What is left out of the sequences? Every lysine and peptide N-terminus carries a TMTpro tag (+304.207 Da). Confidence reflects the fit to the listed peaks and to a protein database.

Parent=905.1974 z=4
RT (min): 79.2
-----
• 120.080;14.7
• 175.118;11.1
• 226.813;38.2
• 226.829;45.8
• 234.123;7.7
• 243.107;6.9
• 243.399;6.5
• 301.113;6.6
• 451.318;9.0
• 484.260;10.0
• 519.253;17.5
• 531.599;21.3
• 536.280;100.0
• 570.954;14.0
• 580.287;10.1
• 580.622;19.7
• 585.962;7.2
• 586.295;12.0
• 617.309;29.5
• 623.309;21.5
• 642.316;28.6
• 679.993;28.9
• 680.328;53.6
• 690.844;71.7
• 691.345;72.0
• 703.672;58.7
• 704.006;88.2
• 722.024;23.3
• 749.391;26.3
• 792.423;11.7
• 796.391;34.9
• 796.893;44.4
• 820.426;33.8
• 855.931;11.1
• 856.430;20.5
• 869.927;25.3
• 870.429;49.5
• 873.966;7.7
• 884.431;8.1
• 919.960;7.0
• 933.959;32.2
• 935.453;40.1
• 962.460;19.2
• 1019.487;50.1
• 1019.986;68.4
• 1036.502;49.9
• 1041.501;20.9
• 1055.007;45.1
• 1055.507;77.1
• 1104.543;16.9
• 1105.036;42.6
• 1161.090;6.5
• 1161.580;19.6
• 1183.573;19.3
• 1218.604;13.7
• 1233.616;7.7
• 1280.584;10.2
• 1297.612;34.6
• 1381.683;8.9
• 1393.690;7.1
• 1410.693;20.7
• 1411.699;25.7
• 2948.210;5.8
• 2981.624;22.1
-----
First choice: FETERHEFPNFQGNAVINFTDANVPYTR [very high]
Elemental formula: C157[13C]7H238N42[15N]2O49
Error: -1.5 ppm
Matched intensity: 78%
Bond coverage: 18 of 27
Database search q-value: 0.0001
Order not fixed by the main ion series: F1-R5, H6-E7, P9-N10, N23-V24, P25-T27
Peaks accounted for: 120.080 imm. F, 175.118 y1, 243.107 internal GNA, 301.113 internal DAN, 484.260 b5^2+, 519.253 y4-NH3, 536.280 y4, 580.287 b11^3+, 580.622 b11^3+ M+1, 617.309 b7^2+, 679.993 b14^3+, 680.328 b14^3+ M+1, 690.844 b8^2+, 691.345 b8^2+ M+1, 703.672 b15^3+, 704.006 b15^3+ M+1, 749.391 y6, 796.391 b10^2+, 796.893 b10^2+ M+1, 820.426 y7, 869.927 b11^2+, 870.429 b11^2+ M+1, 884.431 y23^3+, 933.959 b12^2+, 935.453 y8, 962.460 b13^2+, 1019.487 b14^2+, 1019.986 b14^2+ M+1, 1036.502 y9, 1055.007 b15^2+, 1055.507 b15^2+ M+1, 1104.543 b16^2+, 1105.036 b16^2+ M+1, 1161.090 b17^2+, 1183.573 y10, 1233.616 b7, 1280.584 y11-NH3, 1297.612 y11, 1410.693 y12, 1411.699 y12 M+1

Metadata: The protease used was trypsin. Run on Orbitrap Fusion Lumos.